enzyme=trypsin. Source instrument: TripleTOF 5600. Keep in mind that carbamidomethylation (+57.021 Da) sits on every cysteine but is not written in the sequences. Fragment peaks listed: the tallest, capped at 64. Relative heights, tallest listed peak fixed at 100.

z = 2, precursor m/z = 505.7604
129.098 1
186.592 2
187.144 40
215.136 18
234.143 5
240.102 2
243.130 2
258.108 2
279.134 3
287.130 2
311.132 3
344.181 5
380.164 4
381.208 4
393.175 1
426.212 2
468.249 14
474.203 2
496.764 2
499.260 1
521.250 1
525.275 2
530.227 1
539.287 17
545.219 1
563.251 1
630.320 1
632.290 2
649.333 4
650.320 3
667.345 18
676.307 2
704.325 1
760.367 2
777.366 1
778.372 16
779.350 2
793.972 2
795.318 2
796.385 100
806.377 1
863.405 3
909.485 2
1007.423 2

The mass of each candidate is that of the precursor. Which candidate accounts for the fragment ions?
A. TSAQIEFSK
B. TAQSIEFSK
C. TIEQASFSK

The answer is C, TIEQASFSK.

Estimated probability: 0.99
Peak annotations: 234.14 (y2+ +SK); 381.21 (y3+ +F); 468.25 (y4+ +S); 539.29 (y5+ +A); 667.35 (y6+ +Q); 796.39 (y7+ +E); 909.49 (y8+ +I); 215.14 (b2+ +TI); 344.18 (b3+ +E); 630.32 (b6+ +QAS); 777.37 (b7+ +F); 649.33 (y6-H2O+); 650.32 (y6-NH3+); 778.37 (y7-H2O+); 779.35 (y7-NH3+); 525.28 (b5-H2O+); 187.14 (a2+); 496.76 (precursor-H2O++); 258.11 (internal-EQ); 393.18 (internal-ASFS)